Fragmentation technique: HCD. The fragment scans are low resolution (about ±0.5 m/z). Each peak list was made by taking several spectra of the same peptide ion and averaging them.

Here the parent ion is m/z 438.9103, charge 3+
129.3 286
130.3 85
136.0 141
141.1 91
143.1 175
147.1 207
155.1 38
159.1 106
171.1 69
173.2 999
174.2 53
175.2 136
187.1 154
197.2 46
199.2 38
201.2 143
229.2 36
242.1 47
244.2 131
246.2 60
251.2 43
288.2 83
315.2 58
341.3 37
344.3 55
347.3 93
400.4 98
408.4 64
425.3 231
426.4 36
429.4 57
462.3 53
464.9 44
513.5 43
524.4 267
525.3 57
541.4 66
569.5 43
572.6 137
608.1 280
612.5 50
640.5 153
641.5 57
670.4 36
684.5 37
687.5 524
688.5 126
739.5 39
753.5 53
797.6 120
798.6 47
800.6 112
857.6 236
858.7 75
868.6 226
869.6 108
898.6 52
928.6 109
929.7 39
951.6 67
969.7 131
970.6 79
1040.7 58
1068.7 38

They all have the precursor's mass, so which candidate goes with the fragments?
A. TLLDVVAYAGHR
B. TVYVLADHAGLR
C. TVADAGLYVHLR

Answer: C
Matched b and y ions stand at 2 for A, 8 for B and 13 for C.

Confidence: 0.99
Assigned peaks: 136.0 -> imm(Y), 173.2 -> a2, 175.2 -> y1, 201.2 -> b2, 244.2 -> a3, 288.2 -> y2, 344.3 -> y5^2+, 408.4 -> y3-17, 425.3 -> y3, 426.4 -> y3 isotope, 429.4 -> y7^2+, 464.9 -> y8^2+, 524.4 -> y4, 525.3 -> y4 isotope, 670.4 -> y5-17, 687.5 -> y5, 688.5 -> y5 isotope, 800.6 -> y6, 857.6 -> y7, 858.7 -> y7 isotope, 928.6 -> y8, 929.7 -> y8 isotope